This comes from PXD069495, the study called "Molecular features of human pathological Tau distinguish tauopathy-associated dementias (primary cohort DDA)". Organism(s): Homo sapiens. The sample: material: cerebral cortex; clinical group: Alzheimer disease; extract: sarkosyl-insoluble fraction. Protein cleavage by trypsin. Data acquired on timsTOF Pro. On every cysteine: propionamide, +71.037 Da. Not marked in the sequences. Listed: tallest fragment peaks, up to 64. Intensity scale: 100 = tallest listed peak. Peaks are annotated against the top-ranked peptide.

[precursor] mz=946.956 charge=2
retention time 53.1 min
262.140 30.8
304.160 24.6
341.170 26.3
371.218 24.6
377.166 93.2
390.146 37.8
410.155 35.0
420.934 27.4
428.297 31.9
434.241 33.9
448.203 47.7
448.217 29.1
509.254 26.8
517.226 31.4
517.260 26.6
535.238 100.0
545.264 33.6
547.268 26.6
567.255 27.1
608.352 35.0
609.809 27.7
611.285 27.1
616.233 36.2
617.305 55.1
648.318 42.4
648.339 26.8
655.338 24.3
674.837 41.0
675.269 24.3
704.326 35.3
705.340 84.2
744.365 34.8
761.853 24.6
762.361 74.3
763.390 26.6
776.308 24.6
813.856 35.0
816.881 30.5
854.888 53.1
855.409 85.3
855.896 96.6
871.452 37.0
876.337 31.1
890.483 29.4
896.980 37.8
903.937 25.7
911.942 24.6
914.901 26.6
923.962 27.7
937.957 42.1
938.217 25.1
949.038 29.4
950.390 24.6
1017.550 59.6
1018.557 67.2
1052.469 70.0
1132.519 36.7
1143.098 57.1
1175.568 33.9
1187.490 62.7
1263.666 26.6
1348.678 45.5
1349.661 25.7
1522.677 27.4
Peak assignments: 262.140 = y2, 377.166 = y3, 448.203 = y4, 517.226 = y5-H2O, 517.260 = a4, 535.238 = y5, 545.264 = b4, 648.318 = y6, 674.837 = y12²⁺, 744.365 = y7-NH3, 761.853 = y13²⁺, 854.888 = y14²⁺, 871.452 = y8-H2O, 937.957 = p-H2O²⁺, 1017.550 = y9, 1018.557 = y9 iso1, 1132.519 = b9, 1348.678 = y12, 1522.677 = y13
Sequence: ALWCSEDKQILSADDK [secure, 99%]
PTMs: only the fixed ones
Elemental formula: C81H129N21O29S
Theoretical neutral mass: 1891.8986 Da
Matched intensity: 35%
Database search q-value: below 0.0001
Source protein: Serine-threonine kinase receptor-associated protein (STRAP, Q9Y3F4)
Taxon: Homo sapiens
Observed mass: 1891.897 Da
Residues whose order the peaks leave open: A1-L2, S5-D7, K8-Q9, D15-K16